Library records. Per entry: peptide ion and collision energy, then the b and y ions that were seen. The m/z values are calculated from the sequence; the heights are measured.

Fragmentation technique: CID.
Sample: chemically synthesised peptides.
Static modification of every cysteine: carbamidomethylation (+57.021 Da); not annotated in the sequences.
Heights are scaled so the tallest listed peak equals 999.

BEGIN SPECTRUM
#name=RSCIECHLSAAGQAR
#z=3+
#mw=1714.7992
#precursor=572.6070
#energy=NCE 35
175.1190 (20) = y1
374.2146 (20) = y3
387.2169 (10) = y8(2+)
404.1711 (10) = b3
431.2361 (170) = y4
455.7463 (50) = y9(2+)
472.1973 (909) = b7(2+)
502.2732 (200) = y5
517.2551 (30) = b4
528.7393 (689) = b8(2+)
535.7617 (230) = y10(2+)
600.2830 (40) = y11(2+)
607.7739 (120) = b10(2+)
643.2924 (180) = b11(2+)
646.2977 (210) = b5
656.8250 (10) = y12(2+)
660.3423 (999) = y7
671.8032 (10) = b12(2+)
735.8325 (50) = b13(2+)
771.3510 (60) = b14(2+)
773.4265 (280) = y8
780.3563 (20) = y14(2+)
806.3284 (200) = b6
910.4854 (20) = y9
943.3873 (130) = b7
END SPECTRUM

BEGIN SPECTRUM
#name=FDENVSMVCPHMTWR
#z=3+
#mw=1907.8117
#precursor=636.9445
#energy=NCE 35
263.1026 (60) = b2
361.1983 (10) = y2
365.6763 (40) = y5(2+)
392.1452 (40) = b3
414.2027 (20) = y6(2+)
462.2459 (10) = y3
494.2180 (120) = y7(2+)
506.1881 (50) = b4
543.7522 (210) = y8(2+)
593.2864 (40) = y4
605.2566 (220) = b5
609.2725 (170) = y9(2+)
652.7885 (999) = y10(2+)
702.3227 (180) = y11(2+)
730.3453 (20) = y5
759.3442 (170) = y12(2+)
823.8654 (310) = y13(2+)
827.3981 (50) = y6
881.3789 (90) = y14(2+)
922.3975 (20) = b8
987.4288 (20) = y7
END SPECTRUM

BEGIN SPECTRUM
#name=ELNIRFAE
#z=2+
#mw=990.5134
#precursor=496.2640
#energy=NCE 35
148.0604 (170) = y1
219.0975 (190) = y2
243.1339 (100) = b2
357.1768 (50) = b3
366.1660 (280) = y3
375.2007 (130) = y6(2+)
422.7374 (90) = b7(2+)
431.7427 (50) = y7(2+)
470.2609 (60) = b4
522.2671 (999) = y4
626.3621 (80) = b5
635.3511 (160) = y5
749.3940 (330) = y6
773.4304 (50) = b6
844.4676 (200) = b7
END SPECTRUM

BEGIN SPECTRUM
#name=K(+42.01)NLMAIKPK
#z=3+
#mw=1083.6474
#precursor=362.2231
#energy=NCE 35
143.0815 (50) = b2(2+)
147.1128 (30) = y1
186.6339 (10) = y3(2+)
199.6235 (70) = b3(2+)
243.1759 (180) = y4(2+)
244.1656 (380) = y2
265.1438 (30) = b4(2+)
278.6945 (250) = y5(2+)
285.1557 (310) = b2
300.6623 (30) = b5(2+)
344.2147 (140) = y6(2+)
372.2605 (370) = y3
398.2398 (919) = b3
400.7568 (380) = y7(2+)
457.7782 (450) = y8(2+)
469.7782 (50) = b8(2+)
485.3446 (629) = y4
529.2803 (420) = b4
556.3817 (999) = y5
600.3174 (230) = b5
687.4222 (130) = y6
713.4014 (70) = b6
841.4964 (20) = b7
END SPECTRUM

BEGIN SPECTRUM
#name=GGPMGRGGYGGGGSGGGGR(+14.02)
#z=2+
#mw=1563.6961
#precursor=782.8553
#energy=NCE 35
303.1775 (40) = y3
338.1621 (10) = y9(2+)
343.1435 (90) = b4
360.1990 (70) = y4
400.1649 (240) = b5
417.2205 (80) = y5
445.7005 (20) = b10(2+)
474.2112 (20) = b11(2+)
476.7152 (10) = y12(2+)
502.7220 (20) = b12(2+)
504.2525 (40) = y6
505.2259 (10) = y13(2+)
531.2327 (20) = b13(2+)
556.2661 (310) = b6
561.2739 (70) = y7
574.7487 (120) = b14(2+)
583.2765 (50) = y14(2+)
603.2595 (70) = b15(2+)
611.7872 (110) = y15(2+)
613.2875 (80) = b7
618.2954 (110) = y8
631.7702 (170) = b16(2+)
660.2809 (20) = b17(2+)
670.3090 (100) = b8
675.3169 (160) = y9
677.3075 (50) = y16(2+)
688.7916 (80) = b18(2+)
725.8339 (220) = y17(2+)
732.3383 (360) = y10
754.3446 (160) = y18(2+)
833.3723 (240) = b9
890.3937 (130) = b10
895.4017 (170) = y11
947.4152 (150) = b11
952.4232 (280) = y12
1004.4366 (100) = b12
1009.4446 (999) = y13
1061.4581 (80) = b13
1148.4901 (340) = b14
1165.5457 (20) = y14
1205.5116 (400) = b15
1222.5671 (40) = y15
1262.5331 (190) = b16
1319.5546 (80) = b17
1376.5760 (340) = b18
END SPECTRUM

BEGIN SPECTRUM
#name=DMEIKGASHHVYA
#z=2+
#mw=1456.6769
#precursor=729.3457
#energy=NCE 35
247.0747 (50) = b2
253.1183 (20) = y2
352.1867 (20) = y3
357.1719 (10) = y6(2+)
376.1173 (200) = b3
485.2487 (70) = y9(2+)
489.2014 (130) = b4
541.7907 (100) = y10(2+)
553.7560 (270) = b10(2+)
603.2902 (999) = b11(2+)
606.3120 (70) = y11(2+)
617.2963 (20) = b5
626.3045 (50) = y5
671.8323 (390) = y12(2+)
674.3178 (20) = b6
684.8219 (599) = b12(2+)
713.3365 (70) = y6
745.3549 (40) = b7
784.3737 (20) = y7
832.3869 (20) = b8
841.3951 (250) = y8
969.4459 (290) = b9
1082.5741 (40) = y10
1106.5048 (90) = b10
1205.5731 (50) = b11
END SPECTRUM

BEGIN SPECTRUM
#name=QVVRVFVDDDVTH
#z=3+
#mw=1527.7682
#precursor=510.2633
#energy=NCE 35
156.0768 (110) = y1
228.1343 (50) = b2
242.1555 (10) = b4(2+)
257.1244 (80) = y2
291.6897 (20) = b5(2+)
293.6270 (20) = y5(2+)
327.2027 (10) = b3
351.1405 (180) = y6(2+)
356.1928 (629) = y3
365.2239 (80) = b6(2+)
400.6747 (360) = y7(2+)
414.7581 (60) = b7(2+)
471.2198 (250) = y4
472.2716 (100) = b8(2+)
474.2089 (120) = y8(2+)
483.3038 (50) = b4
523.7431 (10) = y9(2+)
529.7851 (20) = b9(2+)
582.3722 (20) = b5
586.2467 (290) = y5
587.2986 (90) = b10(2+)
601.7936 (150) = y10(2+)
651.3279 (809) = y11(2+)
687.3566 (60) = b12(2+)
701.2737 (999) = y6
729.4406 (30) = b6
800.3421 (509) = y7
828.5090 (20) = b7
947.4105 (40) = y8
END SPECTRUM

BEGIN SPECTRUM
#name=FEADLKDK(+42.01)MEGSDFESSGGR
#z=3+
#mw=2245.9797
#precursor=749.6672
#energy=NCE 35
277.1183 (140) = b2
348.1554 (50) = b3
370.1721 (20) = y7(2+)
376.1939 (150) = y4
410.1978 (70) = b7(2+)
427.6856 (40) = y8(2+)
463.2259 (260) = y5
471.2016 (20) = y9(2+)
495.2505 (40) = b8(2+)
499.7123 (30) = y10(2+)
560.7708 (170) = b9(2+)
564.2336 (50) = y11(2+)
576.2664 (140) = b5
592.2686 (390) = y6
625.2921 (140) = b10(2+)
629.7538 (90) = y12(2+)
653.8029 (80) = b11(2+)
697.3188 (210) = b12(2+)
704.3614 (160) = b6
714.8066 (150) = y13(2+)
739.3369 (310) = y7
772.3201 (80) = y14(2+)
819.3883 (70) = b7
828.3665 (130) = b14(2+)
836.3676 (180) = y15(2+)
854.3639 (170) = y8
892.8878 (260) = b15(2+)
936.4038 (140) = b16(2+)
941.3959 (180) = y9
950.4231 (170) = y17(2+)
979.9199 (160) = b17(2+)
985.9417 (999) = y18(2+)
989.4938 (100) = b8
998.4174 (230) = y10
1008.4306 (30) = b18(2+)
1036.9413 (40) = b19(2+)
1050.4629 (230) = y19(2+)
1120.5343 (120) = b9
1127.4600 (120) = y11
1249.5769 (70) = b10
1306.5984 (10) = b11
1393.6304 (30) = b12
END SPECTRUM

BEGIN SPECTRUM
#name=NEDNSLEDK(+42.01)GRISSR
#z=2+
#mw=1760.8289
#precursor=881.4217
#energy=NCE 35
349.1830 (50) = y3
359.1198 (10) = b3
423.2512 (290) = y7(2+)
462.2671 (60) = y4
473.1627 (10) = b4
480.7647 (60) = y8(2+)
545.2860 (10) = y9(2+)
560.1947 (30) = b5
572.7413 (10) = b10(2+)
601.8280 (30) = y10(2+)
618.3682 (10) = y5
645.3441 (90) = y11(2+)
673.2787 (30) = b6
675.3896 (30) = y6
702.3655 (999) = y12(2+)
707.3339 (20) = b12(2+)
750.8499 (30) = b13(2+)
759.8790 (210) = y13(2+)
794.3659 (10) = b14(2+)
802.3214 (20) = b7
824.4003 (60) = y14(2+)
845.4952 (669) = y7
917.3483 (140) = b8
960.5221 (60) = y8
1202.6488 (20) = y10
1300.5764 (60) = b11
1500.6925 (20) = b13
1587.7245 (20) = b14
END SPECTRUM

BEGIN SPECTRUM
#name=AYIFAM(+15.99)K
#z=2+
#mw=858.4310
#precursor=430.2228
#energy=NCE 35
235.1077 (400) = b2
294.1482 (10) = y2
313.1725 (40) = y5(2+)
348.1918 (150) = b3
365.1853 (60) = y3
394.7042 (30) = y6(2+)
495.2602 (30) = b4
512.2537 (400) = y4
625.3378 (999) = y5
713.3327 (20) = b6
END SPECTRUM